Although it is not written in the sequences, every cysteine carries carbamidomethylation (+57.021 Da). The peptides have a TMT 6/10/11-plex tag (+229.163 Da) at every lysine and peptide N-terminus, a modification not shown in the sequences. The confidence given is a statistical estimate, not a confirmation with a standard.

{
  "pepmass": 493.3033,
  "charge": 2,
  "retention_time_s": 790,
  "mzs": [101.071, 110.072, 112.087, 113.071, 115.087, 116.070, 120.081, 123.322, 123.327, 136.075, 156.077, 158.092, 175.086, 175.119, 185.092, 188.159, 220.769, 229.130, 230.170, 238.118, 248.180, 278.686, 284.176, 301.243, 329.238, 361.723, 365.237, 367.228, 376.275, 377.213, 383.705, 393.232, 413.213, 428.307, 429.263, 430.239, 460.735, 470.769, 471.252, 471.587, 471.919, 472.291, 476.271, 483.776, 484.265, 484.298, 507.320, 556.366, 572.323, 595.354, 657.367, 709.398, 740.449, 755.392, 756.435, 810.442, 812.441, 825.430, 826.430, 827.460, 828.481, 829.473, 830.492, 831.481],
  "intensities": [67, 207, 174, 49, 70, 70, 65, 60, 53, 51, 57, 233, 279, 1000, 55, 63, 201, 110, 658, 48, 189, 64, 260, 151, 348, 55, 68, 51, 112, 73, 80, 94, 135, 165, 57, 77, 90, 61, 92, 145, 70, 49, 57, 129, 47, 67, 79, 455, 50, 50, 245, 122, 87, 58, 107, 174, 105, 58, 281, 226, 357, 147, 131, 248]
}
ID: VVQPSAR [fairly confident, 95%]
Theoretical neutral mass: 984.5919 Da
Precursor mass error: +0.1 ppm
Matched intensity: 43%
Backbone bonds with an ion: 5 of 6
Neutral mass: 984.592 Da
Stretches of unproven order: P4-S5
Assignments:
101.071  Imm-Q
112.087  Imm-R-NH3
158.092  y1-NH3
175.119  y1
229.130  y2-NH3
230.170  tag ion
301.243  a1
329.238  b1
413.213  y4-NH3
428.307  b2
430.239  y4
484.298  p-H2O++
556.366  b3
657.367  y6
740.449  b5

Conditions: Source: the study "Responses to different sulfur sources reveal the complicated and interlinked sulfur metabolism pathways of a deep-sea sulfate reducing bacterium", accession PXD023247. The material is from Oceanidesulfovibrio marinus. A sulfate-reducing bacterium isolated from deep-sea cold seep sediment was grown in sulfate-reducing medium with different added sulfur sources (sulfate, thiosulfate, sulfite, sulfide) or incubated in situ at a cold seep versus the laboratory, and its proteome was compared by TMT-labelled quantitative proteomics. The runs are high-pH reverse-phase fractions of a pooled TMT-labelled peptide mixture. Sample conditions: run type: fraction series; strain: CS1; material: cells. Digestion protease: trypsin. MS/MS on Q Exactive Plus, fragmentation by HCD.